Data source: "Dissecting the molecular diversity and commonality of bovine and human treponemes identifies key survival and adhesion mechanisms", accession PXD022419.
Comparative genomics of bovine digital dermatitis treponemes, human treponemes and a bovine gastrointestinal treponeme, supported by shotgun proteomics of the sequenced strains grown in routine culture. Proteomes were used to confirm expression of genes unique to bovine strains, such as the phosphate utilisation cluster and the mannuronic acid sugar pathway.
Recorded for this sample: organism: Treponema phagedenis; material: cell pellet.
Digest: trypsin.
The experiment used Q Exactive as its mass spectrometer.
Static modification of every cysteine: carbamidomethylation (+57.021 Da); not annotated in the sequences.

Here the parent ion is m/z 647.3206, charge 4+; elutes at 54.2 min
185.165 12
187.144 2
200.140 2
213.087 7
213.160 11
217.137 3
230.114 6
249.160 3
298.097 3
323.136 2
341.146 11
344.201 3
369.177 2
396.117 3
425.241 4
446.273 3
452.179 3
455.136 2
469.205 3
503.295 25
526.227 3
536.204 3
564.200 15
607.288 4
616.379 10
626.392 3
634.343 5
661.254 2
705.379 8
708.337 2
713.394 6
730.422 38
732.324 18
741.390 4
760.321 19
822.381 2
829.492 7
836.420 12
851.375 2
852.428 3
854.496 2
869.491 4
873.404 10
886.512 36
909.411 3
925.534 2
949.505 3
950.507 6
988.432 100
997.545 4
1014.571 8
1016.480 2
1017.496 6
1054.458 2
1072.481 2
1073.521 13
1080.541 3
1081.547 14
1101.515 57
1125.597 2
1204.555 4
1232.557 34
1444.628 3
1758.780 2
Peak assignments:
446.273	y4+
503.295	y5+ +G
616.379	y6+ +L
730.422	y7+ +N
829.492	y8+ +V
886.512	y9+ +G
1014.571	y10+ +Q
298.097	b2+ +HC
564.200	b4+ +EH
661.254	b5+ +P
760.321	b6+ +V
873.404	b7+ +I
988.432	b8+ +D
1101.515	b9+ +L
1232.557	b10+ +M
1444.628	b12+ +PD
713.394	y7-NH3+
869.491	y9-NH3+
997.545	y10-NH3+
1125.597	y11-NH3+
536.204	a4+
732.324	a6+
1073.521	a9+
1204.555	a10+
213.087	PD internal
341.146	PDQ internal
425.241	PVID internal
469.205	PDQQ internal
526.227	PDQQG internal
Leading candidate: HCEHPVIDLMPDQQGVNLGGTLR - very strong
Modifications: only the fixed ones; Formula: C109H176N34O35S2; Calculated mass: 2585.2479 Da; Share of listed intensity explained: 76%; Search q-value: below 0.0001; Source protein: CTP synthase (pyrG, A0A0B7GX09); Measured neutral mass: 2585.253 Da; Stretches of unproven order: H1-C2, E3-H4, P11-D12, G20-R23
Likely co-fragmented peptide: LVMLMAGETSIK/2 at m/z 646.85, with b2+ 213.160, b3+ 344.201, y6+ 634.343, y7+ 705.379, y8+ 836.420, y9+ 949.505, y10+ 1080.541